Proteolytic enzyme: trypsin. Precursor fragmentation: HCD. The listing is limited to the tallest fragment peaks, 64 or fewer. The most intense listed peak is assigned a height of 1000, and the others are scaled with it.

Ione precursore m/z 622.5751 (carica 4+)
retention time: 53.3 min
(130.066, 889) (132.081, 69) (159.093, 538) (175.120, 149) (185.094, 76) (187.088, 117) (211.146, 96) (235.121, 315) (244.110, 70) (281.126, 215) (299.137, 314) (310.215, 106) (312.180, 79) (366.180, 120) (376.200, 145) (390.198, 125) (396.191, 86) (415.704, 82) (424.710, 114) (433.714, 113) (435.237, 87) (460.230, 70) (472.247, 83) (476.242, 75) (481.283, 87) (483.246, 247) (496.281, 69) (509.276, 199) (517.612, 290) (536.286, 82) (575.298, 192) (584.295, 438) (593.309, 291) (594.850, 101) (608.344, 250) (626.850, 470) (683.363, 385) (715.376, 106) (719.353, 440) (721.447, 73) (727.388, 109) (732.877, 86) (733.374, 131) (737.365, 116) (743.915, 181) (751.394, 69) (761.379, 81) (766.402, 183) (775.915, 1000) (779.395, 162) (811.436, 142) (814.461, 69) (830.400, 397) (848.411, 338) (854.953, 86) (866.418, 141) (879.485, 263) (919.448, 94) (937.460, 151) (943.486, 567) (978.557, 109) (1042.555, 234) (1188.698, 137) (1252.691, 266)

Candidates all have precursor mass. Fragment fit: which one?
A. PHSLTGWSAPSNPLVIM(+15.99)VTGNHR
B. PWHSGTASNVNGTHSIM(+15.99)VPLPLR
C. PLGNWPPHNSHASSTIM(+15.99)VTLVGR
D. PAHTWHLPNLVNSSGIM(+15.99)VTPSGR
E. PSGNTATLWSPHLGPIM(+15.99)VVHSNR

The answer is A, PHSLTGWSAPSNPLVIM(+15.99)VTGNHR. Matching the b and y ions to the spectrum gives 26 for A, 1 for B, 2 for C, 1 for D and 3 for E.

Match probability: 0.99
Peak assignments: 159.093 -> immonium W, 175.120 -> y1+, 185.094 -> int. PS, 211.146 -> int. PL, 235.121 -> b2+, 244.110 -> int. GW, 281.126 -> int. PSN-H2O, 299.137 -> int. PSN, 310.215 -> int. PLV, 312.180 -> y2+, 390.198 -> b7++, 396.191 -> int. PSNP, 415.704 -> y7++, 424.710 -> b8-H2O++, 433.714 -> b8++, 435.237 -> b4+, 460.230 -> b9-H2O++, 472.247 -> y8++, 483.246 -> y4+, 509.276 -> int. PSNPL, 517.612 -> y14+++, 536.286 -> b5+, 575.298 -> b6-H2O+, 584.295 -> y5+, 593.309 -> b6+, 594.850 -> y11-CH4SO++, 608.344 -> int. PSNPLV, 626.850 -> y11++, 683.363 -> y6+, 727.388 -> y13++, 743.915 -> y14-CH4SO++, 751.394 -> a7+, 761.379 -> b7-H2O+, 766.402 -> y7-CH4SO+, 775.915 -> y14++, 779.395 -> b7+, 811.436 -> y15++, 830.400 -> y7+, 848.411 -> b8-H2O+, 854.953 -> y16++, 866.418 -> b8+, 879.485 -> y8-CH4SO+, 919.448 -> b9-H2O+, 937.460 -> b9+, 943.486 -> y8+, 978.557 -> y9-CH4SO+, 1042.555 -> y9+, 1188.698 -> y11-CH4SO+, 1252.691 -> y11+